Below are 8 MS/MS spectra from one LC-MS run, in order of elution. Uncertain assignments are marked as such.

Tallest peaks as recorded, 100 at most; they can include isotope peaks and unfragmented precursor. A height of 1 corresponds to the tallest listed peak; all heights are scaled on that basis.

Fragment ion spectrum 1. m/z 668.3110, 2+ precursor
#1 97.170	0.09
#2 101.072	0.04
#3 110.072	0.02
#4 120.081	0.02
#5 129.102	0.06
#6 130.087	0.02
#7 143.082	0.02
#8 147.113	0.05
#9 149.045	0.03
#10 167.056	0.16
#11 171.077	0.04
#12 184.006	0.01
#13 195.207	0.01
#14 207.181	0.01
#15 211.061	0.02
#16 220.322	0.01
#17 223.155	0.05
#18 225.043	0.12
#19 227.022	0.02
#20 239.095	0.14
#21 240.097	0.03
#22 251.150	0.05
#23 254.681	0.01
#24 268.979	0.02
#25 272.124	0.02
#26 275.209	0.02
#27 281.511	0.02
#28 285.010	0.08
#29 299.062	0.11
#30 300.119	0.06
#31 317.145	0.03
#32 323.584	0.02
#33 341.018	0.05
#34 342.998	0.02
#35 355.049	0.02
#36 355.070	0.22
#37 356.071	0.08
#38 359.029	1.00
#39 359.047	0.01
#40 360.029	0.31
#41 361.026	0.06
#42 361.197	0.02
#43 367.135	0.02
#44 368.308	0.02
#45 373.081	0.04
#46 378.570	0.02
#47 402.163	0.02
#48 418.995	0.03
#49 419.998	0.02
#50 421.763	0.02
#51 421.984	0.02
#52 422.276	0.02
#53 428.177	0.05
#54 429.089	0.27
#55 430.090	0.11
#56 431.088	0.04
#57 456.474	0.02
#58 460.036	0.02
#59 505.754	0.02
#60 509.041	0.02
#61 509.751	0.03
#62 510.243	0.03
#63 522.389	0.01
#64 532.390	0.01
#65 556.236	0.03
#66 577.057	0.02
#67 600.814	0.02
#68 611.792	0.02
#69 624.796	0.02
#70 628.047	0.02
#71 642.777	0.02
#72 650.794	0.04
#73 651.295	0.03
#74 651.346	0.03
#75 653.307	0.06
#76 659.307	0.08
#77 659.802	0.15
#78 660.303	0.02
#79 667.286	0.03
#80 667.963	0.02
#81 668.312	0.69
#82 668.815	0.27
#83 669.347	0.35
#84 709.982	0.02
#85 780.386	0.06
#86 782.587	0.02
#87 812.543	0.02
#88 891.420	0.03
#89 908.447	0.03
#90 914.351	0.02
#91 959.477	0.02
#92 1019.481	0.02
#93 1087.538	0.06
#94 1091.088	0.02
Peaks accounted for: 147.113 (y1 +K); 275.209 (y2 +K); 422.276 (y3 +F); 651.346 (y5 +ND); 780.386 (y6 +E); 908.447 (y7 +Q); 611.792 (y10 2+ +GEQ); 171.077 (b2 +[Delta:H(2)C(2)]-SG); 300.119 (b3 +E); 428.177 (b4 +Q); 556.236 (b5 +Q); 914.351 (b8 +END); 129.102 (y1-H2O); 130.087 (y1-NH3); 891.420 (y7-NH3); 1019.481 (y8-NH3); 509.751 (y8-H2O 2+); 510.243 (y8-NH3 2+); 143.082 (a2); 272.124 (a3); 659.307 (precursor-H2O 2+); 659.802 (precursor-NH3 2+); 668.312 (precursor 2+); 101.072 (imm Q); 120.081 (imm F); 660.303 (precursor-NH3 2+ iso1); 668.815 (precursor 2+ iso1)
Top hit: [Delta:H(2)C(2)]-SGEQQENDFKK, probability 85%
Explained intensity: 31%
Backbone bonds with an ion: 9 of 10

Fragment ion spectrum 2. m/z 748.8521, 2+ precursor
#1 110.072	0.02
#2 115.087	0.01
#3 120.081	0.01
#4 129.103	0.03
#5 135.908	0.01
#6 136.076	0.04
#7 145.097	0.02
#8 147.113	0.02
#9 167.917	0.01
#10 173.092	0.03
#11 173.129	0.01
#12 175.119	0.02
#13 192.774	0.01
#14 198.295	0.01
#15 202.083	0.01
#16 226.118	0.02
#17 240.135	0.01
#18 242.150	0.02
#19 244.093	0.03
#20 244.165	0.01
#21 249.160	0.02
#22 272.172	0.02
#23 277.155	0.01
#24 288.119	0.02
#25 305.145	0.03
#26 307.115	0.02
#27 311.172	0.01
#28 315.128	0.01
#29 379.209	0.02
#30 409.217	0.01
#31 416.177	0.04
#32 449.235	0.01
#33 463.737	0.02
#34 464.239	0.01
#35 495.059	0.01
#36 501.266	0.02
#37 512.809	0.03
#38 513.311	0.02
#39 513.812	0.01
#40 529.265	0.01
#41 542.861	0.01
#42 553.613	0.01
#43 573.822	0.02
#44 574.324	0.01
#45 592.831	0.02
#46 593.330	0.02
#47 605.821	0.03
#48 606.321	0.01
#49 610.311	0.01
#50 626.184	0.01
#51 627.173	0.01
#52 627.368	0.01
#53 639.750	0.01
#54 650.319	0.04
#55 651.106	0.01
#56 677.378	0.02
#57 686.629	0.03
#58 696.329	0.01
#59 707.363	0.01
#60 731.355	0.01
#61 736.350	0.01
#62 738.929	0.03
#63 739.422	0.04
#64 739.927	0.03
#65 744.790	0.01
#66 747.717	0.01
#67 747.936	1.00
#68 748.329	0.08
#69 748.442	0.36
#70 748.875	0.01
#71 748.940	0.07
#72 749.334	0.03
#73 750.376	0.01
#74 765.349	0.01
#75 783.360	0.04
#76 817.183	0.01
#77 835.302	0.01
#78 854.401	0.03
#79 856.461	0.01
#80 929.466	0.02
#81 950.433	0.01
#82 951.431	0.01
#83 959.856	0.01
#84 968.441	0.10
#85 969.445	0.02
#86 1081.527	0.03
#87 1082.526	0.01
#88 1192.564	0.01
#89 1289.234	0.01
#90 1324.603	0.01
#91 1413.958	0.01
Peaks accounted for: 147.113 (y1 +K); 449.235 (y5); 696.329 (y7 +GW[Trp->Kynurenin]); 783.360 (y8 +S); 854.401 (y9 +A); 968.441 (y10 +N); 1081.527 (y11 +I); 1324.603 (y13 +DQ); 173.092 (b2 +TA); 288.119 (b3 +D); 416.177 (b4 +Q); 529.265 (b5 +I); 129.103 (y1-H2O); 765.349 (y8-H2O); 950.433 (y10-H2O); 1192.564 (y12-NH3); 145.097 (a2); 501.266 (a5); 315.128 (internal ADQ); 951.431 (y10-H2O iso1); 969.445 (y10 iso1); 1082.526 (y11 iso1)
Top hit: TADQINASGW[Trp->Kynurenin]GSASK, probability 85%
Elemental formula: C61H97N19O25
Explained intensity: 17%
Backbone bonds with an ion: 9 of 14

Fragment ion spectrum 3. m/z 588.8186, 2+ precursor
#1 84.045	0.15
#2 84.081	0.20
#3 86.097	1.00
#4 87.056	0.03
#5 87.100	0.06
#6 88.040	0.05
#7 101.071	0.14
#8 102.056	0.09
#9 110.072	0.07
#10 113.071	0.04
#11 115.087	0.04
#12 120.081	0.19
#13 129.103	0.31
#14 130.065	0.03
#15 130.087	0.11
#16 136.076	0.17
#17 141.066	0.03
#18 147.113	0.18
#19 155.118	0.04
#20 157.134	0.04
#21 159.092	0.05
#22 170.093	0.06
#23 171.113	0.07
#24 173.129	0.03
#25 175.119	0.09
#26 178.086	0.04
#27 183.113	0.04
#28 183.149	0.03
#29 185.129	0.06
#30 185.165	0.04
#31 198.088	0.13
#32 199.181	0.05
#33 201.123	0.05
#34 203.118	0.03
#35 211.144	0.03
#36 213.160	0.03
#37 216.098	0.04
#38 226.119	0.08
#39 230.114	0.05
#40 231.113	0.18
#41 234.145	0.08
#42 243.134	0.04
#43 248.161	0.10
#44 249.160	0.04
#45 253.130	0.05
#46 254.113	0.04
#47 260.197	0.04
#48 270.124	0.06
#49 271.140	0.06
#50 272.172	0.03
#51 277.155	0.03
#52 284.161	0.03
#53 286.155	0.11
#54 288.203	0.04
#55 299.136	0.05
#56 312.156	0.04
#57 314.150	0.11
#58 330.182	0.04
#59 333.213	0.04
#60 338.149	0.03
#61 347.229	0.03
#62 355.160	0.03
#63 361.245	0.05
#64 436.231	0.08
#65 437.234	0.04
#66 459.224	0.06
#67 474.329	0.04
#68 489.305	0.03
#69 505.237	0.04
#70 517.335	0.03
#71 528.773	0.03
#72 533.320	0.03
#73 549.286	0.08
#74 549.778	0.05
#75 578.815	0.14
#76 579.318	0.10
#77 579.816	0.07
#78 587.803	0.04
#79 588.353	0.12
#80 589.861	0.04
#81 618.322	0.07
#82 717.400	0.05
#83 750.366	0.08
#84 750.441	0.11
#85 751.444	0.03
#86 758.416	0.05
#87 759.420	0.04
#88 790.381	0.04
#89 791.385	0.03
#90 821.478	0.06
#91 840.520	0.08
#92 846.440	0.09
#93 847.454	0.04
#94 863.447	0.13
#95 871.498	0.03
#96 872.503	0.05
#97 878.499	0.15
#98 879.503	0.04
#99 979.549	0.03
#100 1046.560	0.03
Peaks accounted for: 147.113 (y1 +K); 248.161 (y2 +T); 361.245 (y3 +L); 474.329 (y4 +L); 750.441 (y6 +FE); 821.478 (y7 +A); 878.499 (y8 +G); 979.549 (y9 +T); 141.066 (b1 +[Delta:H(2)C(2)]-N); 198.088 (b2 +G); 299.136 (b3 +T); 129.103 (y1-H2O); 130.087 (y1-NH3); 338.149 (b4-H2O); 113.071 (a1); 170.093 (a2); 271.140 (a3); 216.098 (internal GTG); 230.114 (internal TGA); 84.045 (imm E-H2O); 84.081 (imm K-NH3); 86.097 (imm L/I); 87.056 (imm N); 102.056 (imm E); 120.081 (imm F); 87.100 (imm L/I iso1); 751.444 (y6 iso1); 879.503 (y8 iso1)
Top hit: [Delta:H(2)C(2)]-NGTGAFELLTK, probability 85%
Explained intensity: 45%
Backbone bonds with an ion: 9 of 10

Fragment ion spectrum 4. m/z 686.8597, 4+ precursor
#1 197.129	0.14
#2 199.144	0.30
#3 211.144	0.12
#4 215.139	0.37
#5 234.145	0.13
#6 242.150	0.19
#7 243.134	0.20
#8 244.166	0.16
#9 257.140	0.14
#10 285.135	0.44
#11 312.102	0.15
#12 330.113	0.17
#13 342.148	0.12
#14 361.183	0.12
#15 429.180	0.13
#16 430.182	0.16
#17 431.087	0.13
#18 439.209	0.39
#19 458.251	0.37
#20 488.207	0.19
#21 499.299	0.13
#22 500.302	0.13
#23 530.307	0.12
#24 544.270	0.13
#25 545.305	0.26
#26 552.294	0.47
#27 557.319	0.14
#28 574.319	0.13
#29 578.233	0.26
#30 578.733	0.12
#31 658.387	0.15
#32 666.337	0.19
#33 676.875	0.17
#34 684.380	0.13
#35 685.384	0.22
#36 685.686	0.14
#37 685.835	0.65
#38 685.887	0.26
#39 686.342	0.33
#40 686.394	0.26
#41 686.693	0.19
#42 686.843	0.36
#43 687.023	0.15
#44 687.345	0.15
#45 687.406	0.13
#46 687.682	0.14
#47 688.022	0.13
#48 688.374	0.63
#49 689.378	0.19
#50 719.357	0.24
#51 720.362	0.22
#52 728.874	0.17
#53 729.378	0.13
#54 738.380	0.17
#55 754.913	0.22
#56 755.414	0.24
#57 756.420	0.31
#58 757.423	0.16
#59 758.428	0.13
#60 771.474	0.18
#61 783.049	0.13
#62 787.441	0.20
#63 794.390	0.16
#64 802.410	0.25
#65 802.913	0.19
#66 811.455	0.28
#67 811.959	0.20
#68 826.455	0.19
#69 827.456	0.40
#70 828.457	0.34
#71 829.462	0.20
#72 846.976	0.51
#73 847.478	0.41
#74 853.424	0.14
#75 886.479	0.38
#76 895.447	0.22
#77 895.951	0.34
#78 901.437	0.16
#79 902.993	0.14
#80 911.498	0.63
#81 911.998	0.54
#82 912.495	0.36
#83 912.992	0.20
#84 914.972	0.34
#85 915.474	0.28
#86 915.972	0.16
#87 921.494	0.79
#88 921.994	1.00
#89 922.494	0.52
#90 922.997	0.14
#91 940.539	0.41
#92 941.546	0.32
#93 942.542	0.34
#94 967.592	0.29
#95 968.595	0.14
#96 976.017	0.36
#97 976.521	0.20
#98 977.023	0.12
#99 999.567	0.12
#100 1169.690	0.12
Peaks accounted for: 234.145 (y2 +SK); 738.380 (y6); 901.437 (y7 +Y); 754.913 (y12 2+); 811.455 (y13 2+ +L); 846.976 (y14 2+ +A); 911.498 (y15 2+ +E); 976.017 (y16 2+ +E); 285.135 (b2 +HF); 439.209 (b4 +PG); 552.294 (b5 +I); 666.337 (b6 +N); 794.390 (b7 +Q); 361.183 (y6-NH3 2+); 902.993 (y15-NH3 2+); 257.140 (a2); 915.474 (precursor 3+); 755.414 (y12 2+ iso1); 811.959 (y13 2+ iso1); 847.478 (y14 2+ iso1); 911.998 (y15 2+ iso1); 912.495 (y15 2+ iso2); 912.992 (y15 2+ iso3); 976.521 (y16 2+ iso1); 977.023 (y16 2+ iso2)
Top hit: HFPGINQEEALQRPILYSNW[Trp->Kynurenin]LSK, probability 85%
Elemental formula: C125H190N34O36
Explained intensity: 28%
Backbone bonds with an ion: 12 of 22

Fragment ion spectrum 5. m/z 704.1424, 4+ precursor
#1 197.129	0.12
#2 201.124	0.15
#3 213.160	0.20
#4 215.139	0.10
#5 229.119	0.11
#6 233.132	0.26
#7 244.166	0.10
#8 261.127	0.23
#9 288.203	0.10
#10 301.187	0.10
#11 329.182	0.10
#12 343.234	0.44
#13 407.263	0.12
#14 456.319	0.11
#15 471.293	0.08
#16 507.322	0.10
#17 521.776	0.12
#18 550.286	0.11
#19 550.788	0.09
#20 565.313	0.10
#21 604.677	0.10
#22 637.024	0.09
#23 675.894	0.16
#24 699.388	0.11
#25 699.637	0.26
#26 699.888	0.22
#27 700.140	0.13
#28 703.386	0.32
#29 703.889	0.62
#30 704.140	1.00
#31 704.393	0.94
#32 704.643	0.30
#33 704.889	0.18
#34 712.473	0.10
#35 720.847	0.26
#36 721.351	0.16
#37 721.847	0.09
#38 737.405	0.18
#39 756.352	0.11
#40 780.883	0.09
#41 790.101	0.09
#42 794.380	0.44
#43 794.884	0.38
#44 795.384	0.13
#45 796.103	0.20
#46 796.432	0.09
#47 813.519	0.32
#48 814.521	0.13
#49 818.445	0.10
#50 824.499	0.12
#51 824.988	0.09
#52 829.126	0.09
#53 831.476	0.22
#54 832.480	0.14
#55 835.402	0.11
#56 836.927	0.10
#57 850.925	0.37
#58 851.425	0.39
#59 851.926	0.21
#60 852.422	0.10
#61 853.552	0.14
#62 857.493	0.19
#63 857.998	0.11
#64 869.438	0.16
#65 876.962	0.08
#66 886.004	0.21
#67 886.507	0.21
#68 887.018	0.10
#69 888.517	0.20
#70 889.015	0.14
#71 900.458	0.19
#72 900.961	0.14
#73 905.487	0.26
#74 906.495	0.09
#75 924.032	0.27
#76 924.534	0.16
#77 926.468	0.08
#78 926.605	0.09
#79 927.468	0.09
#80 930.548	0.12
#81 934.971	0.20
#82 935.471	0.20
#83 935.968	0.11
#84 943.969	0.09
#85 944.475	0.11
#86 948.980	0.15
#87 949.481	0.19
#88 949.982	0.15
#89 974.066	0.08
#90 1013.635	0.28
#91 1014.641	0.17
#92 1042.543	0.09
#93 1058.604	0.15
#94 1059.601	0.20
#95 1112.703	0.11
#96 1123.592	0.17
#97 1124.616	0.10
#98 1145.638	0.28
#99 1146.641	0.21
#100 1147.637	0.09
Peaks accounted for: 343.234 (y3 +PVK); 456.319 (y4 +I); 712.473 (y6 +QK); 813.519 (y7 +T); 407.263 (y7 2+); 926.605 (y8 +L); 1013.635 (y9 +S); 507.322 (y9 2+); 1112.703 (y10 +V); 857.493 (y15 2+); 886.004 (y16 2+ +G); 1124.616 (y21 2+); 329.182 (b4); 565.313 (b6 +VH); 905.487 (b10); 1042.543 (b11 +H); 521.776 (b11 2+); 550.286 (b12 2+ +G); 720.847 (b15 2+ +PED); 794.380 (b16 2+ +F); 850.925 (b17 2+ +L); 900.458 (b18 2+ +V); 943.969 (b19 2+ +S); 934.971 (b19-H2O 2+); 301.187 (a4); 699.388 (precursor-H2O 4+); 699.637 (precursor-NH3 4+); 703.889 (precursor 4+); 197.129 (internal PV); 201.124 (internal SL); 213.160 (internal LV); 215.139 (internal LT); 471.293 (internal LTQK); 550.788 (b12 2+ iso1); 699.888 (precursor-NH3 4+ iso1); 700.140 (precursor-NH3 4+ iso2); 704.140 (precursor 4+ iso1); 704.393 (precursor 4+ iso2); 704.643 (precursor 4+ iso3); 721.351 (b15 2+ iso1); 721.847 (b15 2+ iso2); 794.884 (b16 2+ iso1); 795.384 (b16 2+ iso2); 814.521 (y7 iso1); 851.425 (b17 2+ iso1); 851.926 (b17 2+ iso2); 852.422 (b17 2+ iso3); 857.998 (y15 2+ iso1); 886.507 (y16 2+ iso1); 900.961 (b18 2+ iso1); 906.495 (b10 iso1); 935.471 (b19-H2O 2+ iso1); 935.968 (b19-H2O 2+ iso2); 944.475 (b19 2+ iso1); 1014.641 (y9 iso1)
Top hit: GTGLVHTAPAHGPEDFLVSLTQKIPVK at M+1, probability 99%
Elemental formula: C128H206N34O37
Explained intensity: 64%
Backbone bonds with an ion: 14 of 26

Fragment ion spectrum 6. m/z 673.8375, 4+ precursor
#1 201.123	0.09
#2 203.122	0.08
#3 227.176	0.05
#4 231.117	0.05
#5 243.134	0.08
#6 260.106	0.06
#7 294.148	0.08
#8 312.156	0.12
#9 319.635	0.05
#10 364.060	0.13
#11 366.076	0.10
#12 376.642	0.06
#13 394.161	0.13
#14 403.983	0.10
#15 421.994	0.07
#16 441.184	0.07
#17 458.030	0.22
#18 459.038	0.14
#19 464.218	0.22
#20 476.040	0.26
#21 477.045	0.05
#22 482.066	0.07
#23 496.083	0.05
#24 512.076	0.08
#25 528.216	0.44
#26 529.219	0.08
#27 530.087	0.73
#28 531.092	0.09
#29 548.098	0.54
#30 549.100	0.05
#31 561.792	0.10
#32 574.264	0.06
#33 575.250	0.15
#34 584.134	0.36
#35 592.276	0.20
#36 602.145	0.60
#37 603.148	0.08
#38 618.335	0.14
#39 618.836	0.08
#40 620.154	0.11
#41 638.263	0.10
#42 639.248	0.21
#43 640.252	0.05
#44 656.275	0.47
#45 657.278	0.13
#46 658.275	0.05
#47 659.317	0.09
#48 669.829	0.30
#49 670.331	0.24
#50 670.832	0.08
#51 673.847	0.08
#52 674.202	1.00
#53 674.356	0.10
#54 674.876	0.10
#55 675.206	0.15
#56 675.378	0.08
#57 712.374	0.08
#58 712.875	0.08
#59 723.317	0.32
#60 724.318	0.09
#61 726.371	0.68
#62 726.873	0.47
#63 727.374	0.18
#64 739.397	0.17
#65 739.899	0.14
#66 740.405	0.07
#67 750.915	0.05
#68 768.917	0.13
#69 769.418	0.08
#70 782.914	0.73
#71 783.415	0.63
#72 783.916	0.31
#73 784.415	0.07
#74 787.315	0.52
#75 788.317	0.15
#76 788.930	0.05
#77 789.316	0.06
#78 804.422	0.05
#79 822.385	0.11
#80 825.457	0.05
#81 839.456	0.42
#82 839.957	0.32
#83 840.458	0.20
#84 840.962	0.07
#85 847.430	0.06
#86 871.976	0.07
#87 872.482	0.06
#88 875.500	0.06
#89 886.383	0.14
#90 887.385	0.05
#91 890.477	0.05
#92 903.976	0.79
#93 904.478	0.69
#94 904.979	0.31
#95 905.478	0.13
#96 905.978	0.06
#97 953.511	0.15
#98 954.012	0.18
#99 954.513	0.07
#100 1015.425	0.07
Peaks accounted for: 441.184 (y3 +MM[Dioxidation]K); 528.216 (y4 +S); 656.275 (y5 +Q); 787.315 (y6 +M); 394.161 (y6 2+); 886.383 (y7 +V); 1015.425 (y8 +E); 201.123 (b2 +IS); 669.829 (b11 2+); 726.371 (b12 2+ +L); 782.914 (b13 2+ +L); 839.456 (b14 2+ +L); 903.976 (b15 2+ +E); 953.511 (b16 2+ +V); 638.263 (y5-H2O); 639.248 (y5-NH3); 319.635 (y5-H2O 2+); 312.156 (b3-H2O); 203.122 (internal VM-CO); 227.176 (internal LL); 231.117 (internal VM); 243.134 (internal LE); 260.106 (internal MQ); 529.219 (y4 iso1); 640.252 (y5-NH3 iso1); 657.278 (y5 iso1); 658.275 (y5 iso2); 670.331 (b11 2+ iso1); 670.832 (b11 2+ iso2); 726.873 (b12 2+ iso1); 727.374 (b12 2+ iso2); 783.415 (b13 2+ iso1); 783.916 (b13 2+ iso2); 784.415 (b13 2+ iso3); 788.317 (y6 iso1); 789.316 (y6 iso2); 839.957 (b14 2+ iso1); 840.458 (b14 2+ iso2); 840.962 (b14 2+ iso3); 887.385 (y7 iso1); 904.478 (b15 2+ iso1); 904.979 (b15 2+ iso2); 905.478 (b15 2+ iso3); 954.012 (b16 2+ iso1); 954.513 (b16 2+ iso2)
Top hit: ISEPM[Oxidation]KLEHWALLLEVMQSMM[Dioxidation]K, probability 50%; ISEPM[Oxidation]KLEHWALLLEVMQSM[Dioxidation]MK, probability 35%

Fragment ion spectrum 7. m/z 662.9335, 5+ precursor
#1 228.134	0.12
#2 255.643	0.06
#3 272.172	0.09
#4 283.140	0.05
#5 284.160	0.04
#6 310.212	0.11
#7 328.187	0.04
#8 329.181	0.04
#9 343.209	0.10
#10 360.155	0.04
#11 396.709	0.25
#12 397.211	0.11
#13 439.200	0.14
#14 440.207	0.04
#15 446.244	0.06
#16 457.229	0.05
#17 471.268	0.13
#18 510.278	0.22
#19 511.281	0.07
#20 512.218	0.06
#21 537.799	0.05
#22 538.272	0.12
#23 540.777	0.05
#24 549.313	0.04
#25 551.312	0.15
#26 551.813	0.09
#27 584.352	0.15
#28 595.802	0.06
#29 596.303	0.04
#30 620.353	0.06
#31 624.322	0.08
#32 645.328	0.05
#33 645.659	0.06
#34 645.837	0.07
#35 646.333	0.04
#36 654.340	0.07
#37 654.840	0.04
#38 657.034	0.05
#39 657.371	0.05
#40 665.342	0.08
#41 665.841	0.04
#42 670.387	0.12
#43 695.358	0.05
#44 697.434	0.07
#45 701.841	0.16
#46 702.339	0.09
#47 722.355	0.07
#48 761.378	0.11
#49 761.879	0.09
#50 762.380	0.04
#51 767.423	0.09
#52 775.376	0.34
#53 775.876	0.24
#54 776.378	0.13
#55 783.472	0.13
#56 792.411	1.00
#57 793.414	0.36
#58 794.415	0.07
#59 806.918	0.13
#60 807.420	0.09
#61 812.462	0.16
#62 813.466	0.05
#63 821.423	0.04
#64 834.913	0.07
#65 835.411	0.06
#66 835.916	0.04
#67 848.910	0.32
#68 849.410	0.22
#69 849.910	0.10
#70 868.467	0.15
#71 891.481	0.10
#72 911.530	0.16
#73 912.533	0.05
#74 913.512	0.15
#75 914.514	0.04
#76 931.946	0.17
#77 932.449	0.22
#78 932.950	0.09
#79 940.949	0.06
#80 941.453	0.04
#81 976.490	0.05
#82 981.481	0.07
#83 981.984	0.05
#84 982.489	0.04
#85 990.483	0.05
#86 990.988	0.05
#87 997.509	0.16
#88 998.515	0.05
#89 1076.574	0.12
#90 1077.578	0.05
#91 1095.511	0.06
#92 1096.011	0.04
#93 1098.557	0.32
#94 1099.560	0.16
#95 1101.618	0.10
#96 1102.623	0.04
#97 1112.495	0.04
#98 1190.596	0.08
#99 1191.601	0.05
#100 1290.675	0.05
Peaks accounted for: 510.278 (y4); 255.643 (y4 2+); 624.322 (y5 +N); 695.358 (y6 +A); 792.411 (y7 +P); 396.709 (y7 2+); 891.481 (y8 +V); 446.244 (y8 2+); 1101.618 (y10 +PL); 551.312 (y10 2+); 665.342 (y11 2+ +C[Nethylmaleimide]); 806.918 (y14 2+ +PSV); 328.187 (b3 +VDL); 457.229 (b4 +E); 1190.596 (b10); 595.802 (b10 2+); 701.841 (b12 2+ +PD); 775.376 (b13 2+ +F); 848.910 (b14 2+ +F); 940.949 (b16 2+ +PS); 990.483 (b17 2+ +V); 284.160 (b5-H2O 2+); 931.946 (b16-H2O 2+); 981.481 (b17-H2O 2+); 1095.511 (b18-H2O 2+); 283.140 (internal PAN); 310.212 (internal PLV); 360.155 (internal PDF); 439.200 (internal C[Nethylmaleimide]PL); 512.218 (internal PSVC[Nethylmaleimide]); 538.272 (internal VC[Nethylmaleimide]PL); 722.355 (internal PSVC[Nethylmaleimide]PL); 397.211 (y7 2+ iso1); 440.207 (internal C[Nethylmaleimide]PL iso1); 511.281 (y4 iso1); 551.813 (y10 2+ iso1); 596.303 (b10 2+ iso1); 665.841 (y11 2+ iso1); 702.339 (b12 2+ iso1); 775.876 (b13 2+ iso1); 776.378 (b13 2+ iso2); 793.414 (y7 iso1); 794.415 (y7 iso2); 807.420 (y14 2+ iso1); 849.410 (b14 2+ iso1); 849.910 (b14 2+ iso2); 932.449 (b16-H2O 2+ iso1); 932.950 (b16-H2O 2+ iso2); 941.453 (b16 2+ iso1); 981.984 (b17-H2O 2+ iso1); 982.489 (b17-H2O 2+ iso2); 990.988 (b17 2+ iso1); 1096.011 (b18-H2O 2+ iso1); 1102.623 (y10 iso1); 1191.601 (b10 iso1)
Top hit: VDLEKPNWHAPDFFPSVC[Nethylmaleimide]PLVPANPTHR at M+2, probability 99%
Elemental formula: C153H222N40O41S
Explained intensity: 63%
Backbone bonds with an ion: 14 of 27

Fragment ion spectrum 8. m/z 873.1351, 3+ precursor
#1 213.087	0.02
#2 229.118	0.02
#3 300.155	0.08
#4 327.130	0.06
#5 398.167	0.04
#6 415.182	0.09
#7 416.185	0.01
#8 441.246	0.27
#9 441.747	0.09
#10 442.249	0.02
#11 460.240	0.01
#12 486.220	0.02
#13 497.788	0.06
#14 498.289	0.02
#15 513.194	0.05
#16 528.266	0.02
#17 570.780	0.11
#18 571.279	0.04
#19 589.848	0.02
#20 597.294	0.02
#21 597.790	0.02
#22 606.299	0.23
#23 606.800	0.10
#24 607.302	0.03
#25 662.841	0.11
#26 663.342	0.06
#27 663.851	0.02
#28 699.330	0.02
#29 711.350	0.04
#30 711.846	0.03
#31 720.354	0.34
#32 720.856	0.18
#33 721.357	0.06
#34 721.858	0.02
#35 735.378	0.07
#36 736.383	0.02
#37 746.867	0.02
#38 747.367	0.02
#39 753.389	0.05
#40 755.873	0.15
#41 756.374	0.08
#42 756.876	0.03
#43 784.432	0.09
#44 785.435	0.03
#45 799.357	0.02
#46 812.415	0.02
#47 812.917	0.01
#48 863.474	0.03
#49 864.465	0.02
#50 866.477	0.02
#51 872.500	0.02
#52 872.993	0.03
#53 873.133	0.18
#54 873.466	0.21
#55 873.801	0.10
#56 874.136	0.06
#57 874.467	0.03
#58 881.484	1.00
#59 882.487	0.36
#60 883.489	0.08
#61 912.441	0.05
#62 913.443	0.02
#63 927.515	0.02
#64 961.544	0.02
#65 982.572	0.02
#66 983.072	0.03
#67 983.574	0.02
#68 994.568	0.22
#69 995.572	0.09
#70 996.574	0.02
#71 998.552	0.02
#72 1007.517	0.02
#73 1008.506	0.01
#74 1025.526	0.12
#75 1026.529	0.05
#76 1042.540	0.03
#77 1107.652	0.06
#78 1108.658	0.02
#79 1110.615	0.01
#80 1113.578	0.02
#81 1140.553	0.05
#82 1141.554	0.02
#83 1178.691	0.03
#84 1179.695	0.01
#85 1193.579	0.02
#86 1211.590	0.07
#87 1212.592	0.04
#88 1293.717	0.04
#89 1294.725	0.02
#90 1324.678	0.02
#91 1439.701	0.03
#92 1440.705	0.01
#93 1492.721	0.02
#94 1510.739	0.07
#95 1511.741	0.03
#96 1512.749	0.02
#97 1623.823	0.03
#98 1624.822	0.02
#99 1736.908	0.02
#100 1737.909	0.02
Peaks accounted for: 460.240 (y4); 784.432 (y7 +PAR); 881.484 (y8 +P); 441.246 (y8 2+); 994.568 (y9 +L); 497.788 (y9 2+); 1107.652 (y10 +I); 1178.691 (y11 +A); 589.848 (y11 2+); 1293.717 (y12 +D); 1110.615 (y21 2+); 213.087 (b2 +[Delta:H(2)C(2)]-EG); 327.130 (b3 +N); 398.167 (b4 +A); 513.194 (b5 +D); 799.357 (b8 +GKT); 912.441 (b9 +L); 1025.526 (b10 +I); 1140.553 (b11 +D); 570.780 (b11 2+); 1211.590 (b12 +A); 606.299 (b12 2+); 1324.678 (b13 +L); 662.841 (b13 2+); 1439.701 (b14 +D); 720.354 (b14 2+); 1510.739 (b15 +A); 755.873 (b15 2+); 1623.823 (b16 +I); 812.415 (b16 2+); 1736.908 (b17 +L); 863.474 (y8-H2O); 864.465 (y8-NH3); 1007.517 (b10-H2O); 1008.506 (b10-NH3); 1193.579 (b12-H2O); 597.294 (b12-H2O 2+); 711.350 (b14-H2O 2+); 1492.721 (b15-H2O); 746.867 (b15-H2O 2+); 873.133 (precursor 3+); 229.118 (internal ID); 300.155 (internal IDA); 415.182 (internal DALD); 416.185 (internal DALD iso1); 441.747 (y8 2+ iso1); 442.249 (y8 2+ iso2); 498.289 (y9 2+ iso1); 571.279 (b11 2+ iso1); 597.790 (b12-H2O 2+ iso1); 606.800 (b12 2+ iso1); 607.302 (b12 2+ iso2); 663.342 (b13 2+ iso1); 711.846 (b14-H2O 2+ iso1); 720.856 (b14 2+ iso1); 721.357 (b14 2+ iso2); 721.858 (b14 2+ iso3); 747.367 (b15-H2O 2+ iso1); 756.374 (b15 2+ iso1); 756.876 (b15 2+ iso2); 785.435 (y7 iso1); 812.917 (b16 2+ iso1); 873.466 (precursor 3+ iso1); 873.801 (precursor 3+ iso2); 874.136 (precursor 3+ iso3); 882.487 (y8 iso1); 883.489 (y8 iso2); 913.443 (b9 iso1); 995.572 (y9 iso1); 996.574 (y9 iso2); 1026.529 (b10 iso1); 1108.658 (y10 iso1); 1141.554 (b11 iso1); 1179.695 (y11 iso1); 1212.592 (b12 iso1); 1294.725 (y12 iso1); 1440.705 (b14 iso1); 1511.741 (b15 iso1); 1512.749 (b15 iso2); 1624.822 (b16 iso1); 1737.909 (b17 iso1)
Top hit: [Delta:H(2)C(2)]-EGNADGKTLIDALDAILPPARPTDK, probability 55%

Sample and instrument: In terms of species, the sample is from Drosophila melanogaster. The sample: strain: S2R+; material: cells; genotype: control knockdown (lacZ dsRNA). Cleaved with trypsin. Acquisition details: instrument Q Exactive Plus, fragmentation HCD.